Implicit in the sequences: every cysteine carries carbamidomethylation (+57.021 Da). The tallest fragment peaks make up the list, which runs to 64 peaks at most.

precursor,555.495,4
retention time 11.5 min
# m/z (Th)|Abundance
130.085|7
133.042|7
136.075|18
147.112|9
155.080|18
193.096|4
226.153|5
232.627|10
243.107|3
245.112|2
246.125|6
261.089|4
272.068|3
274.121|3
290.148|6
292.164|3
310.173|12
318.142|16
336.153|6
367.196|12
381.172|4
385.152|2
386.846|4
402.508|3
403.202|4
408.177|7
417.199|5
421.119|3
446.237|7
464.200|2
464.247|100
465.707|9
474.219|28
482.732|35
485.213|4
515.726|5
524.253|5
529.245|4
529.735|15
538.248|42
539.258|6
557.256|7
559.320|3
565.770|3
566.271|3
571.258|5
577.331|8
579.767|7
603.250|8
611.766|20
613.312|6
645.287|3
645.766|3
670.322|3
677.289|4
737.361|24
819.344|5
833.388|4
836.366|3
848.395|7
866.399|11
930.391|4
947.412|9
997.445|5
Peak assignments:
ion	m/z
y1-NH3	130.085
immonium C(cam)	133.042
immonium Y	136.075
y1	147.112
PG internal	155.080
b2	226.153
y4 2+	232.627
NQ internal	243.107
CL-CO internal	246.125
ME internal	261.089
CL internal	274.121
y2-H2O	292.164
y2	310.173
PGY internal	318.142
y3	367.196
b10 3+	408.177
b7 2+	417.199
MEC internal	421.119
y4-H2O	446.237
y4	464.247
b8-NH3 2+	465.707
b8 2+	474.219
PSYH internal	485.213
b9-H2O 2+	529.245
b9-NH3 2+	529.735
b9 2+	538.248
y5	577.331
b10-NH3 2+	603.250
b10 2+	611.766
b5	613.312
b6	670.322
b11 2+	677.289
y6	737.361
b7	833.388
y7-H2O	848.395
y7	866.399
y8	997.445
Best candidate: KPSYHGYNQM[+15.9949]MECLPGYK [0.98]
Modified residues: oxidation on M10
Calculated mass: 2217.9646 Da
Bond coverage: 14 of 17
Neutral mass: 2217.951 Da

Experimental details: This sample is of Homo sapiens origin. Sample details: strain: HEK293T; material: recombinant protein purified from conditioned medium; genotype: wild type; protein: LTBP1. Digestion of the proteins employed trypsin. The measurements used Q Exactive as the mass spectrometer and HCD for fragmentation.